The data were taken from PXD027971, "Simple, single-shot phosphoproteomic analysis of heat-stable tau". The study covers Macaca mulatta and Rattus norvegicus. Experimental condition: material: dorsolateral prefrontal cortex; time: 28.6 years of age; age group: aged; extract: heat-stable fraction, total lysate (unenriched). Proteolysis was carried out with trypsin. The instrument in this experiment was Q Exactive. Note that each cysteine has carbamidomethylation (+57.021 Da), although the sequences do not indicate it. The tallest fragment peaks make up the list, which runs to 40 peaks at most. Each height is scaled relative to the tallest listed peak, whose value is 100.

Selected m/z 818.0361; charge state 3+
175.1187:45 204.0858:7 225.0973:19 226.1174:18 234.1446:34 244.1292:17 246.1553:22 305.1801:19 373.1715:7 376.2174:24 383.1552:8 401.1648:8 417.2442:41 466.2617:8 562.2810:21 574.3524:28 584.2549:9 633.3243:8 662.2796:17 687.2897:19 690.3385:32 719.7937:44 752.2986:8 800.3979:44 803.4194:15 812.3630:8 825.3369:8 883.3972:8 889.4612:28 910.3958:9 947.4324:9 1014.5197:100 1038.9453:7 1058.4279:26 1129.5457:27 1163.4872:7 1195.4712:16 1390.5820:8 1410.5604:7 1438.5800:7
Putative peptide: KDEGEGAAGAGDHQDPNLGAGEAASK
Confidence: very high
PTMs: none
Molecular formula: C98H154N32O42
Theoretical neutral mass: 2451.0898 Da
Precursor mass error: -1.4 ppm
Backbone bonds with an ion: 14 of 25
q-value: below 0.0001
Residues the ladder does not order: K1-D2, G4-E5, G6-A7, A8-D12, H13-Q14, P16-N17, G21-E22, S25-K26
Matched peaks:
1014.5197: y11
719.7937: b15++
234.1446: y2
690.3385: y8
1129.5457: y12
1058.4279: b12
376.2174: y4
562.2810: y6
305.1801: y3
687.2897: b7
226.1174: b2-H2O
244.1292: b2
662.2796: b14++
803.4194: y9
947.4324: y21++
910.3958: b19++
633.3243: y7
825.3369: b17++
812.3630: p-NH3+++
883.3972: y19++
373.1715: b3
1038.9453: b22++
1438.5800: b15